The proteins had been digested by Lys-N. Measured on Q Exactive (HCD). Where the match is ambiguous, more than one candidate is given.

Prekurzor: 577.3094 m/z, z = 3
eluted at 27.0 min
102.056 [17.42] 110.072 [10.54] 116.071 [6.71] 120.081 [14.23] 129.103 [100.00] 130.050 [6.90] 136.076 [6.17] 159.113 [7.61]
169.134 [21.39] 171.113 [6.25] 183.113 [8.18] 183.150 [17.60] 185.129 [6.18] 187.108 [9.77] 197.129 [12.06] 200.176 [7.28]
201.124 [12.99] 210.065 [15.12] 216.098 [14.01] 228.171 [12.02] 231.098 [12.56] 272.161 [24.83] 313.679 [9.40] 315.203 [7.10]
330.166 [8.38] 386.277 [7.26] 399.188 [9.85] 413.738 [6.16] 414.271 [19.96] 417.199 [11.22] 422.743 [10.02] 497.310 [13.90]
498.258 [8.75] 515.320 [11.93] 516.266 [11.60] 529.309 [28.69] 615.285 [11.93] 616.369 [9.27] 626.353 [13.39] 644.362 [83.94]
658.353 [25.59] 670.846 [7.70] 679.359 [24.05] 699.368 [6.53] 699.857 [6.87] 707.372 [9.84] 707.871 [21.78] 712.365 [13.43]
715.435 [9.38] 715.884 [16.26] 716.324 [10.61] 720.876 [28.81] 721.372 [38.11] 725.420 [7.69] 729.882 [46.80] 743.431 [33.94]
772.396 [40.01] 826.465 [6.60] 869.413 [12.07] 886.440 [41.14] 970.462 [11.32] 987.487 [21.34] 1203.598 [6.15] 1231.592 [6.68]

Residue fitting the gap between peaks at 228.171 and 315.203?
The residue mass of serine (S) is 87.032, which matches the gap of 87.032.

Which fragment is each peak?
102.056 -> immonium E; 159.113 -> VS-CO internal; 169.134 -> PV-CO internal; 183.113 -> VT-H2O internal; 187.108 -> VS internal; 197.129 -> PV internal; 200.176 -> a2; 201.124 -> VT internal; 216.098 -> TN internal; 228.171 -> b2; 231.098 -> TE internal; 272.161 -> y3; 313.679 -> b6-H2O²⁺; 315.203 -> b3; 330.166 -> VTE internal; 386.277 -> a4; 413.738 -> b8-H2O²⁺; 414.271 -> b4; 417.199 -> SVTE internal; 422.743 -> b8²⁺; 497.310 -> b5-H2O; 515.320 -> b5; 529.309 -> y5; 616.369 -> a6; 626.353 -> b6-H2O; 644.362 -> b6; 658.353 -> y6; 670.846 -> b12-NH3²⁺; 679.359 -> b12²⁺; 715.435 -> a7; 720.876 -> b13-H2O²⁺; 721.372 -> b13-NH3²⁺; 725.420 -> b7-H2O; 729.882 -> b13²⁺; 743.431 -> b7; 772.396 -> y7; 826.465 -> b8-H2O; 869.413 -> y8-NH3; 886.440 -> y8; 970.462 -> y9-NH3; 987.487 -> y9

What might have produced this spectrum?
KVSVTEVTNNERTPVG, high, 99%